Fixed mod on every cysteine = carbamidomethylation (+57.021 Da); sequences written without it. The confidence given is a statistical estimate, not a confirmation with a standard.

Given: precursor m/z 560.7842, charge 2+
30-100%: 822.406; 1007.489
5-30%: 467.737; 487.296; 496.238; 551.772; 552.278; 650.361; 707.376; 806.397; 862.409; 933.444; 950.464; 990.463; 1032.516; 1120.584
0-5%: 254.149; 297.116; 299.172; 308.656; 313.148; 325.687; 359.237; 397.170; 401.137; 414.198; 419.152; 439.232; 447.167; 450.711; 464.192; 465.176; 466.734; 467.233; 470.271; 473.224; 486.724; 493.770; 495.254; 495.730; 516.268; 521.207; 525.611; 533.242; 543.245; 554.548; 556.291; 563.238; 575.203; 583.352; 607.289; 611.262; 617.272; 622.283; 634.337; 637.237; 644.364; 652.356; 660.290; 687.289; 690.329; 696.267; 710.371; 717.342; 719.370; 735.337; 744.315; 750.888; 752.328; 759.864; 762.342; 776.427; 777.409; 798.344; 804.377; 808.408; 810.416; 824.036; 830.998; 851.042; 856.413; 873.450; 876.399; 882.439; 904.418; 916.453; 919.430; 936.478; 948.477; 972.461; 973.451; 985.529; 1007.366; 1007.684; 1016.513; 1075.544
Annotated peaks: b3 (299.172) | y5++ (325.687) | y3 (359.237) | b4-NH3 (397.170) | b4 (414.198) | y8-H2O++ (466.734) | y8-NH3++ (467.233) | y4-NH3 (470.271) | y4 (487.296) | y9-NH3++ (495.730) | p-NH3++ (552.278) | y5 (650.361) | y6 (707.376) | b7 (762.342) | y7 (822.406) | y8-NH3 (933.444) | y8 (950.464) | y9-NH3 (990.463) | y9 (1007.489)
Candidate sequences:
1) IGQDGYQIAR (near certain, 99%)
PTMs: none
Calculated monoisotopic mass: 1119.5673 Da
Precursor mass error: -12.0 ppm
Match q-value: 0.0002
Protein's organism: Periconia digitata
Precursor neutral mass: 1119.554 Da
Residues whose order the peaks leave open: I8-R10

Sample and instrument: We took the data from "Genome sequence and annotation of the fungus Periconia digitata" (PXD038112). Organism: Periconia digitata. Conditions of this sample: strain: Y3 (CNCM I-4278); material: mycelium. Digestion was done with trypsin. Run on timsTOF Pro.